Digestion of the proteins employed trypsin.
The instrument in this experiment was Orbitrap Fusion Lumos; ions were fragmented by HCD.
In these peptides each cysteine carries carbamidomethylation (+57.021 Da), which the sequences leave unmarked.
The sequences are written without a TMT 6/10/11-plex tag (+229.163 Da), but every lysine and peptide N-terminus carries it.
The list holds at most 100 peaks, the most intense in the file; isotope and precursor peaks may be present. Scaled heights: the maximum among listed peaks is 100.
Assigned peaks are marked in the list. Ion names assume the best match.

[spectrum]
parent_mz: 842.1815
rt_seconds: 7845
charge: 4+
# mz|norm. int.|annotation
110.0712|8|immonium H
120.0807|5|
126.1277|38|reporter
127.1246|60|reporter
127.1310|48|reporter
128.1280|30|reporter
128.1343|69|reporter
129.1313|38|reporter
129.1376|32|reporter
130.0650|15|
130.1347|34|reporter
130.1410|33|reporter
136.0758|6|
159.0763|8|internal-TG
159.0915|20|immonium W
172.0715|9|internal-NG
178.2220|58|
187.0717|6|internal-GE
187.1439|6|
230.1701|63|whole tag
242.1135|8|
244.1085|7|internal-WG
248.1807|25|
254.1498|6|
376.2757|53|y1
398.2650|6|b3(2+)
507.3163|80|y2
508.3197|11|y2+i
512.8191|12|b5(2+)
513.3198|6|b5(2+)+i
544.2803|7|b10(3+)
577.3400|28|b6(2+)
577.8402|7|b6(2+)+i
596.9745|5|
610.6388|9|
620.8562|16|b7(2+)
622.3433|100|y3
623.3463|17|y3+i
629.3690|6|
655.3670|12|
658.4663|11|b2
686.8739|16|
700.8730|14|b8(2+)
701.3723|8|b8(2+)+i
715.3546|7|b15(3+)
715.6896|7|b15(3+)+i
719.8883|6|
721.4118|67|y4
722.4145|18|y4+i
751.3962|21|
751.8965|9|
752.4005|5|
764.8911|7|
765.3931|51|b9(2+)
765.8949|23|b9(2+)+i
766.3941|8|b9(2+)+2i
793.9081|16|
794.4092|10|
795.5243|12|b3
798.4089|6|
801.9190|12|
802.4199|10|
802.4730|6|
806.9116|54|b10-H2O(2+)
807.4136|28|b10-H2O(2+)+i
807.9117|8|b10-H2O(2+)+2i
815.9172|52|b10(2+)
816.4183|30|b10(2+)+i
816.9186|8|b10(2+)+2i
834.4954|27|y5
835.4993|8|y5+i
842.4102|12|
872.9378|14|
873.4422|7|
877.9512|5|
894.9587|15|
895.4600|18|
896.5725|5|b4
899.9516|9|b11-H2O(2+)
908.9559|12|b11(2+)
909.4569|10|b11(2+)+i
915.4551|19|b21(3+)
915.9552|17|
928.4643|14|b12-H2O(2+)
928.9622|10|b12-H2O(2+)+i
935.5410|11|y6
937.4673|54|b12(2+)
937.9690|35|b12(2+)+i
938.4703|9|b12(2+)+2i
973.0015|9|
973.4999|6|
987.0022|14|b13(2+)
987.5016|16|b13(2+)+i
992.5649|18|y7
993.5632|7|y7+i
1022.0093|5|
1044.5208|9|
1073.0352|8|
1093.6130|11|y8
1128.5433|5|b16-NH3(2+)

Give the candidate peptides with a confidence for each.
AKHTQESCETWGVNGETGTLVDMK, 99%

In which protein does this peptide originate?
T-complex protein 1 subunit gamma (Cct3, P80318), residues 468 to 491.

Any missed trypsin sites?
1 altogether: after K2.

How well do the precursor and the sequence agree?
theoretical_mz=842.1823; error=-0.9 ppm.